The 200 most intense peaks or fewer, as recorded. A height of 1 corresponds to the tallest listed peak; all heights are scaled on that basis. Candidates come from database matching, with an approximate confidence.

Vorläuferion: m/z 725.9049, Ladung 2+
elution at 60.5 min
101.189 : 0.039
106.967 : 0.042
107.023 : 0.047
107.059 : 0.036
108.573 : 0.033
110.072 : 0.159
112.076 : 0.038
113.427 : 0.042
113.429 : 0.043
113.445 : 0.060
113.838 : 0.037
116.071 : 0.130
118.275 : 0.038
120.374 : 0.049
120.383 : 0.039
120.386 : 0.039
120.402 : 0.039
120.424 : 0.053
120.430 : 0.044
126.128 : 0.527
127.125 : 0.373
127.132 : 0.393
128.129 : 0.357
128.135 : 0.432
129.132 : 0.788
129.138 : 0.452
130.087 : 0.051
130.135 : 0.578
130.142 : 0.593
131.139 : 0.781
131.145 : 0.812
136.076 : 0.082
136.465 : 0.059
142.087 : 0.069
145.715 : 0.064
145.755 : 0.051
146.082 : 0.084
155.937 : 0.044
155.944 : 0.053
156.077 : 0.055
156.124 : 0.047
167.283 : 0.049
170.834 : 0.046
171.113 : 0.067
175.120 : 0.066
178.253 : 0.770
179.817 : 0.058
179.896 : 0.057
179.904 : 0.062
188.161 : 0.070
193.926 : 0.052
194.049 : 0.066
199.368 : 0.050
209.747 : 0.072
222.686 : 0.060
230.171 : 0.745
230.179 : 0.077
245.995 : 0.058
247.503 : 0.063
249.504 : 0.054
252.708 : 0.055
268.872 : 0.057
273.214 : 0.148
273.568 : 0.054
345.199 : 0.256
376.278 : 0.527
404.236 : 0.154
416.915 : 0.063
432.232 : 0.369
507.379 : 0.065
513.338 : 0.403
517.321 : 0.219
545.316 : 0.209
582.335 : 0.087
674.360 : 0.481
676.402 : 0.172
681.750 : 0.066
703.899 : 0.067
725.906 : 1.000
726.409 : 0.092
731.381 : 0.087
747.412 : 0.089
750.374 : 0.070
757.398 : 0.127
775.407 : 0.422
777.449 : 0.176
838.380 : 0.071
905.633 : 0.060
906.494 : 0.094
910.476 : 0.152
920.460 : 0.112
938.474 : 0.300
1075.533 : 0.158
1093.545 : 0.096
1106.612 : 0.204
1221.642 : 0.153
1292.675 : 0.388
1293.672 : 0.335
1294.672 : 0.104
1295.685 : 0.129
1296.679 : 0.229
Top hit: (+229.16)-DSIETYHK(+229.16) (prob. 99%)
PTMs: a TMT 6/10/11-plex tag on the N-terminus and a TMT 6/10/11-plex tag on K8; Chemical formula: C59[13C]8H105N13[15N]2O20; Calculated monoisotopic mass: 1449.7869 Da; Precursor error: +5.7 ppm; Backbone bonds with an ion: 7 of 7; From protein: Gamma-glutamyltransferase (Dhaf_3867, B8FS95); Precursor neutral mass: 1449.795 Da
Peak identities: 376.278 [y1]; 513.338 [y2]; 676.402 [y3]; 777.449 [y4]; 906.494 [y5]; 1106.612 [y7]; 345.199 [b1]; 432.232 [b2]; 545.316 [b3]; 674.360 [b4]; 775.407 [b5]; 938.474 [b6]; 1075.533 [b7]; 757.398 [b5-H2O]; 920.460 [b6-H2O]; 404.236 [a2]; 517.321 [a3]; 747.412 [a5]; 910.476 [a6]; 725.906 [prec²⁺]; 110.072 [imm H]; 136.076 [imm Y]; 230.171 [intact tag]; 126.128 [tag reporter]; 127.125 [tag reporter]; 127.132 [tag reporter]; 128.129 [tag reporter]; 128.135 [tag reporter]; 129.132 [tag reporter]; 129.138 [tag reporter]; 130.135 [tag reporter]; 130.142 [tag reporter]; 131.139 [tag reporter]; 131.145 [tag reporter]; 726.409 [prec²⁺ iso1]

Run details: Species sampled: Desulfitobacterium hafniense DCB-2. Recorded for this sample: strain: DCB-2; material: cells; extract: OFF-Gel peptide fraction; fraction: 05. The protease used was trypsin. The peptide ions were fragmented by HCD; the mass spectrometer was Orbitrap Fusion Lumos.